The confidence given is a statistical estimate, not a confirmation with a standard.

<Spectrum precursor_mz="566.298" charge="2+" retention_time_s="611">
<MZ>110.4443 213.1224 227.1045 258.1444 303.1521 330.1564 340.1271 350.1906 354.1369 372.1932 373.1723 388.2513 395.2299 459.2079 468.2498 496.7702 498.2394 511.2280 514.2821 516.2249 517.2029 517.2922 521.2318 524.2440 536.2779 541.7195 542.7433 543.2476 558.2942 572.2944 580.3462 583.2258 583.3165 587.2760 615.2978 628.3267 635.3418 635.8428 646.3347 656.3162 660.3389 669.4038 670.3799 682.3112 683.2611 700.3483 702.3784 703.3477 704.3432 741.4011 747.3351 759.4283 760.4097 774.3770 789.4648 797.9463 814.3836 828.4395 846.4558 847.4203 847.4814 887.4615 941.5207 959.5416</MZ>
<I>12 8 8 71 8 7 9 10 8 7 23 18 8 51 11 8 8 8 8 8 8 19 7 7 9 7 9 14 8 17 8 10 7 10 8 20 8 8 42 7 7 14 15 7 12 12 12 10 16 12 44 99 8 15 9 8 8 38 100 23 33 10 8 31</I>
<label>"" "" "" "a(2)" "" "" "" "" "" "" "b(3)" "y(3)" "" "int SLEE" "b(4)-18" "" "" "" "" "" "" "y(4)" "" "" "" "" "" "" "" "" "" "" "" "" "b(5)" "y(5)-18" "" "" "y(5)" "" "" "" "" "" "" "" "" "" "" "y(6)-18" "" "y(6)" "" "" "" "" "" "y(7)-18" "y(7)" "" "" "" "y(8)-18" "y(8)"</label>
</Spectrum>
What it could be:
#1 (+57.02)-DLSLEEIQK - 0.90
PTMs: carbamidomethylation on the N-terminus
Chemical formula: C48H82N12O19
Bonds covered: 6 of 8
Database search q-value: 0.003
Order not shown by the fragments: I7-K9

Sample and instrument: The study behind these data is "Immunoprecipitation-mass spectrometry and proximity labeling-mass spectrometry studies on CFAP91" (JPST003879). Sample source (organism): Mus musculus. Experimental condition: method: nanoLC-MS/MS, timsTOF Pro. Enzymatic digestion was performed using trypsin.